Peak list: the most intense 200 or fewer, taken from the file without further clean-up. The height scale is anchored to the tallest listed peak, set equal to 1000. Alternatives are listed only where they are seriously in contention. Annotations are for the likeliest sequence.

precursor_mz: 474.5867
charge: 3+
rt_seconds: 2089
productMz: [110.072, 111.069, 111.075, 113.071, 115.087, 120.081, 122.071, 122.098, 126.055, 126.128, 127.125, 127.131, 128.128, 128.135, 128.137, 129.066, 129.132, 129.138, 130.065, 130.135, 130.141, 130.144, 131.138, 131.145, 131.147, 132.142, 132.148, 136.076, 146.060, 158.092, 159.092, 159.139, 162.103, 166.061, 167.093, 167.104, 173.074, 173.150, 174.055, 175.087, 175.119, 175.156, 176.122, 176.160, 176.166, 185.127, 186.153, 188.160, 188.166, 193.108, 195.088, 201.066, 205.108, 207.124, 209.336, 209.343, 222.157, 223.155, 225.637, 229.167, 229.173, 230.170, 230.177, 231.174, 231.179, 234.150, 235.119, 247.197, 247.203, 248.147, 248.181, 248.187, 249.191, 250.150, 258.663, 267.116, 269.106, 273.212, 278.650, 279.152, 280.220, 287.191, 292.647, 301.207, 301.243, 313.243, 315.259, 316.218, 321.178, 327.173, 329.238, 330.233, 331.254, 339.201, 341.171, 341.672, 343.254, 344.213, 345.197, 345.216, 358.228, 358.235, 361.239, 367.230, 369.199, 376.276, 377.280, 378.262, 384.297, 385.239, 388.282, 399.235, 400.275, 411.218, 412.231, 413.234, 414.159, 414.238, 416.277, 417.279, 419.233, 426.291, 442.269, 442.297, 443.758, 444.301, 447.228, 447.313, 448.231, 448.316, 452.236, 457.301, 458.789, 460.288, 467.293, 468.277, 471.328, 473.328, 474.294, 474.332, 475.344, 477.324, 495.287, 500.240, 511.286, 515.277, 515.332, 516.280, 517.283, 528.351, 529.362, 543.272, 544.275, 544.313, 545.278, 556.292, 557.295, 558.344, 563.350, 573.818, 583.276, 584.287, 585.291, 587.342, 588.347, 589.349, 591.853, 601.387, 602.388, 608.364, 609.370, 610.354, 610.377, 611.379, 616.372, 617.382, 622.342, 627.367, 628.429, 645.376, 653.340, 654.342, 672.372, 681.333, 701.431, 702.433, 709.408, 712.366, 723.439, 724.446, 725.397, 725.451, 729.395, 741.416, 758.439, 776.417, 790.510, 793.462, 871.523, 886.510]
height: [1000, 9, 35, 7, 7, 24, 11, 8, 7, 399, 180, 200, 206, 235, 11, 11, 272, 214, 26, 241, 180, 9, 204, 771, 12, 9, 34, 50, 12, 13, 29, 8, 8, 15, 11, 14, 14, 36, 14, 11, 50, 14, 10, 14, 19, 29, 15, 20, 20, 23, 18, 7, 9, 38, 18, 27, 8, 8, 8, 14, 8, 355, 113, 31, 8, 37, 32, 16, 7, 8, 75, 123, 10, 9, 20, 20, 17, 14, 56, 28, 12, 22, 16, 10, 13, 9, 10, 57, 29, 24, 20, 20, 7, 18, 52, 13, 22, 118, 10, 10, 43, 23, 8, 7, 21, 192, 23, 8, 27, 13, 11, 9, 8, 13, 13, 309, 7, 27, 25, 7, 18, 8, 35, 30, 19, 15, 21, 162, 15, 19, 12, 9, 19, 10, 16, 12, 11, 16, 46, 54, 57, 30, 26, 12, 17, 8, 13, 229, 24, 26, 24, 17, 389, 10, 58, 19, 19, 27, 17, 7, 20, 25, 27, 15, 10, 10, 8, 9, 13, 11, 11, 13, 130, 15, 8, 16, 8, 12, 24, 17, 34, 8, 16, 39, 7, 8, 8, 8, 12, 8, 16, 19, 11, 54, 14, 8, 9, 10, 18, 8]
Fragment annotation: 110.072: imm. H | 111.075: imm. H+i | 126.128: reporter ion | 127.125: reporter ion | 127.131: reporter ion | 128.128: reporter ion | 128.135: reporter ion | 128.137: reporter ion | 129.132: reporter ion | 129.138: reporter ion | 130.135: reporter ion | 130.141: reporter ion | 130.144: reporter ion | 131.138: reporter ion | 131.145: reporter ion | 131.147: reporter ion | 132.142: reporter ion+i | 132.148: reporter ion+i | 136.076: imm. Y | 230.170: cleaved tag | 231.174: cleaved tag+i | 269.106: int. MH | 287.191: b1 | 316.218: a2 | 341.171: b5^2 | 341.672: b5^2+i | 344.213: b2 | 345.216: b2+i | 376.276: y1 | 377.280: y1+i | 385.239: a3 | 413.234: b3 | 414.238: b3+i | 447.313: y2 | 448.316: y2+i | 516.280: a4 | 517.283: a4+i | 544.275: b4 | 545.278: b4+i | 610.377: y3 | 611.379: y3+i | 653.340: a5 | 654.342: a5+i | 681.333: b5 | 741.416: y4
Candidate: [TMT6plex]-GGS[Dehydrated]MHMYAK[TMT6plex] (prob. 0.90)
Formula: C57[13C]8H102N14[15N]2O15S2
Monoisotopic mass: 1420.7361 Da
Precursor error: +1.5 ppm

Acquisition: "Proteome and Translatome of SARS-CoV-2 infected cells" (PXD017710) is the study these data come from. The sample analysed here came from Homo sapiens. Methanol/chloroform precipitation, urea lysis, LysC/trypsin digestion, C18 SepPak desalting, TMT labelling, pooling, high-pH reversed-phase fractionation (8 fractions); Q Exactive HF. Sample details: run type: fraction series; material: cells; fraction: 8. The protease here was trypsin. Instrument = Q Exactive HF; fragmentation = HCD.